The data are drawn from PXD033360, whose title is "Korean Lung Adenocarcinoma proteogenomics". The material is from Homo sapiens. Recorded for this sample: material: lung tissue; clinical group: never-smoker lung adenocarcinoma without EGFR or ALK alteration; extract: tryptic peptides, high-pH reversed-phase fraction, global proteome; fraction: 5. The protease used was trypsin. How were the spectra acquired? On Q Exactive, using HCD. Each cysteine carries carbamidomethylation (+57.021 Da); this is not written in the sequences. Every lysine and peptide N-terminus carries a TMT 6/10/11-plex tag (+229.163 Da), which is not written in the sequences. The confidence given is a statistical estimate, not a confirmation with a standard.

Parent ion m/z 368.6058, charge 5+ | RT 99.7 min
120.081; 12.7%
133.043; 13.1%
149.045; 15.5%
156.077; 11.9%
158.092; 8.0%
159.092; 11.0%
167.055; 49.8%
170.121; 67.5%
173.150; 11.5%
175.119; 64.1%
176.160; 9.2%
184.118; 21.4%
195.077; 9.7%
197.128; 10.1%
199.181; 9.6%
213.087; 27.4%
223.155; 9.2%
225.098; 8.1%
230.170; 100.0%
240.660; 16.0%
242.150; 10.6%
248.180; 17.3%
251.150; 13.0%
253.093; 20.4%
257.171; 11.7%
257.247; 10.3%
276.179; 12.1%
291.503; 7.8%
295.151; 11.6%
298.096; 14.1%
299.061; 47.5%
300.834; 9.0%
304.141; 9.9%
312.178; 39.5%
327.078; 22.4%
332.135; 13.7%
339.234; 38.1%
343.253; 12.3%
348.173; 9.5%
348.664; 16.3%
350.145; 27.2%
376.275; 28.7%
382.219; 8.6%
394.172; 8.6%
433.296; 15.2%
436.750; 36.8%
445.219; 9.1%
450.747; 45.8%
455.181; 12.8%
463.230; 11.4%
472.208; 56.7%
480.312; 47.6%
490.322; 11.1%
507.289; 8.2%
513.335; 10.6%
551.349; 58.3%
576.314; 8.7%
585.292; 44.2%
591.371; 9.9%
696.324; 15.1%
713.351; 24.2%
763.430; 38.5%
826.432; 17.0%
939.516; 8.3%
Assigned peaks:
* 175.119 = y1 +R
* 312.178 = y2 +H
* 472.208 = y3 +C
* 585.292 = y4 +I
* 713.351 = y5 +Q
* 826.432 = y6 +L
* 939.516 = y7 +L
* 184.118 = b1(2+) +H
* 480.312 = b2 +L
* 240.660 = b2(2+)
* 551.349 = b3 +A
* 276.179 = b3(2+)
* 763.430 = b5 +PD
* 382.219 = b5(2+)
* 450.747 = b6(2+) +H
* 300.834 = b6(3+)
* 507.289 = b7(2+) +L
* 158.092 = y1-NH3
* 295.151 = y2-NH3
* 455.181 = y3-NH3
* 696.324 = y5-NH3
* 348.664 = y5-NH3(2+)
* 339.234 = a1
* 213.087 = int. PD
* 223.155 = int. HL-CO
* 225.098 = int. DH-CO
* 242.150 = int. LQ
* 251.150 = int. HL
* 253.093 = int. DH
* 298.096 = int. CH
* 350.145 = int. PDH
* 463.230 = int. PDHL
* 576.314 = int. PDHLL
* 133.043 = immonium C(cam)
* 230.170 = cleaved tag
Possible peptides:
* HLAPDHLLQICHR: 99%
PTMs: only the fixed ones; Elemental formula: C78[13C]4H132N25[15N]O20S; Theoretical neutral mass: 1837.9936 Da; Precursor mass error: -0.6 ppm; Matched intensity: 63%; Cleavages seen: 11 of 12; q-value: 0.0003; Organism: Homo sapiens; Observed mass: 1837.993 Da; Order not fixed by the main ion series: P4-D5